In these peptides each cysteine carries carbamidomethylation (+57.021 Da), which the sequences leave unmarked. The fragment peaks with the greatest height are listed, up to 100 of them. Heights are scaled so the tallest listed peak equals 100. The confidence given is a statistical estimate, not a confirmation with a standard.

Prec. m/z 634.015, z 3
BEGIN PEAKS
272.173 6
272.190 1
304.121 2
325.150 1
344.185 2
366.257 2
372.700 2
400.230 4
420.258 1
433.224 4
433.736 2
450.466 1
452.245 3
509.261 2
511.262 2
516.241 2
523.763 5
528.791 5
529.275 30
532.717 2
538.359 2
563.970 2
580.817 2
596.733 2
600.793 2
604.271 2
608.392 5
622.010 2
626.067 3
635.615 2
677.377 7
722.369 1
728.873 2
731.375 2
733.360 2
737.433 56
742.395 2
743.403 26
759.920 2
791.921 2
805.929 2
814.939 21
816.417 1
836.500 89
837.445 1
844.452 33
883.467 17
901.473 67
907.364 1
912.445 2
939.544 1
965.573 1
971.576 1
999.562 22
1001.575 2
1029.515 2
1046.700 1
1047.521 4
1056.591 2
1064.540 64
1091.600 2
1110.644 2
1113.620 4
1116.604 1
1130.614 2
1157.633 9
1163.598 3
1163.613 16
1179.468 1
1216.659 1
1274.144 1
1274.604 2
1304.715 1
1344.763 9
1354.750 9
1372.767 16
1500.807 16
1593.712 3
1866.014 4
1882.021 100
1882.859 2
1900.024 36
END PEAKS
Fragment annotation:
m/z 272.173: y(2)
m/z 344.185: internal K[+86.0368]E
m/z 400.230: y(3)
m/z 511.262: y(4)-H2O
m/z 523.763: y(8)-H2O 2+
m/z 528.791: b(10) 2+
m/z 529.275: y(4)
m/z 608.392: b(6)
m/z 677.377: b(12)-H2O 2+
m/z 737.433: b(7)
m/z 742.395: b(13)-NH3 2+
m/z 743.403: y(5)
m/z 805.929: b(14)-H2O 2+
m/z 814.939: b(14) 2+
m/z 836.500: b(8)
m/z 844.452: y(6)
m/z 883.467: y(7)-H2O
m/z 901.473: y(7)
m/z 999.562: b(9)
m/z 1047.521: y(8)-NH3
m/z 1056.591: b(10)
m/z 1064.540: y(8)
m/z 1157.633: b(11)
m/z 1163.598: y(9)
m/z 1354.750: b(12)-NH3
m/z 1500.807: b(13)
m/z 1900.024: precursor
Best hit: LRPVAAEVYGTK[+86.0368]EQPR
Certainty: strong
Formula: C84H138N24O26 | Theoretical neutral mass: 1899.0214 Da | Share of listed intensity explained: 70% | Cleavages seen: 9 of 15 | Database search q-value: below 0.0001 | From protein: Lactotransferrin (Ltf, P08071) | Position in protein: 92-107 | Measured neutral mass: 1899.023 Da

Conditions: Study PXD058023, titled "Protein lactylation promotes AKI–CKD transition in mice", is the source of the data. This sample is of Mus musculus origin. The sample: material: kidney. Proteins were proteolysed with trypsin. Data acquired on timsTOF Pro. The software merged each recognised isotope cluster into one peak at charge 1.